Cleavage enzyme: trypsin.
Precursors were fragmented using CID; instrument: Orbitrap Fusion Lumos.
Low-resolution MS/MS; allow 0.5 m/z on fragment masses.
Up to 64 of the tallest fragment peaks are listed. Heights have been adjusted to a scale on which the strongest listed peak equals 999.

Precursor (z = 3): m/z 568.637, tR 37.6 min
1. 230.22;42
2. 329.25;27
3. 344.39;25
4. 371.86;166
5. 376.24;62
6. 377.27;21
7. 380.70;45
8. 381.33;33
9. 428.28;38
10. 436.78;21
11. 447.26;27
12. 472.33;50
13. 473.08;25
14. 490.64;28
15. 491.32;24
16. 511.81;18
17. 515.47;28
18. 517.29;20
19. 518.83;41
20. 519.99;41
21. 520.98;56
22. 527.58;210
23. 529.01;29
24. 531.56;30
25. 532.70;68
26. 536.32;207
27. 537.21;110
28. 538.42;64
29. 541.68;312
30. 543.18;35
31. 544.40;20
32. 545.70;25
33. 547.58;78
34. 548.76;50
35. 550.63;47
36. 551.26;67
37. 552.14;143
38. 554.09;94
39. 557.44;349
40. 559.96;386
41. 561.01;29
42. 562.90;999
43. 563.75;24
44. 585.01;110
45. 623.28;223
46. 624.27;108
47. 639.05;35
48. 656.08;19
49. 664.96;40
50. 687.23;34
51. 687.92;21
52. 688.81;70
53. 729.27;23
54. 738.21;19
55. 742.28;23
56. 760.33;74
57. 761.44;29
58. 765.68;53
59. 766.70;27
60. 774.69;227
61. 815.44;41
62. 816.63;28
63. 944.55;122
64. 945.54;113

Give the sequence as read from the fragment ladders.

From precursor m/z 568.637 and charge 3+, the neutral mass comes to 1702.889 Da.

Here is the y series, read from the C-terminus and starting from water plus a proton (19.018):
y1 376.24: +357.22 = K(+229.16)
y2 536.32: +160.08 = C(+57.02)
y3 623.28: +86.96 = S
y4 760.33: +137.05 = H
From: last y ion; to: whole peptide (MH+); difference: 943.57 = possibly K(+229.16) + K(+229.16), after taking off the terminal +229.16

Start at 1.007 (a proton) and follow the b series from the N-terminus:
b1 329.25: +328.24 = V with the terminal +229.16
b2 428.28: +99.03 = V
b3 527.58: +99.30 = V
b5 815.44: +287.86 = a gap that may be C(+57.02) + Q (this step gives no order)
b6 944.55: +129.11 = E

These steps get as far as (tmt)-VVV(287.86 Da)EHSC(cam)K(tmt), leaving the gaps open.

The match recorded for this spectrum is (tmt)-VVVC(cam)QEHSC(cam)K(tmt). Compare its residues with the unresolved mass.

The gap of 287.86 is C(cam)Q, calculated 288.089.
The peptide's calculated mass is 1702.890 Da.

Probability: 99%
Fragment assignments: 329.25: b1, 376.24: y1, 377.27: y1 13C, 428.28: b2, 527.58: b3, 536.32: y2, 541.68: b7++, 562.90: p-H2O+++, 585.01: b8++, 623.28: y3, 624.27: y3 13C, 664.96: b9++, 760.33: y4, 761.44: y4 13C, 815.44: b5, 944.55: b6